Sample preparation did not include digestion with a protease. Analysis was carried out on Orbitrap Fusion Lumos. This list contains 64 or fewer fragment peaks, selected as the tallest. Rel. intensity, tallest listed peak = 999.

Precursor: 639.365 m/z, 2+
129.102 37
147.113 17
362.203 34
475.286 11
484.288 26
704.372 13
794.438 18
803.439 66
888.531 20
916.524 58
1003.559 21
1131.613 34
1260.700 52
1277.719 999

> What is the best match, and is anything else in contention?
RVLDGYVISQK
Match confidence: 0.99

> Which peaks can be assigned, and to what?
129.102	y1-H2O+
147.113	y1+
362.203	y3+
475.286	y4+
484.288	b4+
704.372	b6+
794.438	y7+
803.439	b7+
888.531	a8+
916.524	b8+
1003.559	b9+
1131.613	b10+
1277.719	precursor+